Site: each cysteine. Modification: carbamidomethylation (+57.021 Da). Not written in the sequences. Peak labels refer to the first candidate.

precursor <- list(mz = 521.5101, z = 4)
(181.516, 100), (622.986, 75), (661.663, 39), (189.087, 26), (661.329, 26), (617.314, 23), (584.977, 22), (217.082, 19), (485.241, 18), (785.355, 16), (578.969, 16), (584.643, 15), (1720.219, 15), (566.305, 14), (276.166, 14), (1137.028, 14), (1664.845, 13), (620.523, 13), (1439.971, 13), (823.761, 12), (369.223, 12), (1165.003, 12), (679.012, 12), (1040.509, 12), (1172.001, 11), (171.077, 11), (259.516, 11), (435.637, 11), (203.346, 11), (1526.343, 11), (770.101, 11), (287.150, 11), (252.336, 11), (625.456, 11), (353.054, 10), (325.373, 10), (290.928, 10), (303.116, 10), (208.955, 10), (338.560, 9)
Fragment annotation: 622.986 (y17+++) | 661.663 (y18+++ M+1) | 189.087 (a2) | 661.329 (y18+++) | 584.977 (y16+++ M+1) | 217.082 (b2) | 485.241 (y8++) | 785.355 (y6) | 584.643 (y16+++) | 276.166 (y2) | 1040.509 (y9)
Rank 1: TDDGASRNLLAALNHEETR
Posterior probability: 0.90
Mods: none
Elemental formula: C84H139N29O33
Theoretical neutral mass: 2082.0090 Da
Precursor error: +1.1 ppm
Share of listed intensity explained: 39%
Cleavages seen: 7 of 18
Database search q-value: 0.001
Protein: Porphobilinogen deaminase, chloroplastic (CHLRE_16g663900v5, A8JFB1)
Residues: 248-266
Neutral mass: 2082.011 Da
Order not shown by the fragments: G4-L10, A12-L13, N14-E17, T18-R19

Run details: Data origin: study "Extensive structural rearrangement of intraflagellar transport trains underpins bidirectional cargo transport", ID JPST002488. The sample was prepared from Chlamydomonas reinhardtii. Sample conditions: strain: CC-4422 (dhc1b-3, mt+); genotype: dhc1b-3 temperature-sensitive dynein-2 heavy chain mutant; material: cilia; treatment: 34 °C for 10 hours, in situ DSSO cross-linking; medium: Tris-acetate-phosphate (TAP); extract: DSSO cross-linked peptides, size exclusion chromatography fraction; fraction: SEC C4. Enzyme: trypsin. The peptides were measured on Orbitrap Eclipse.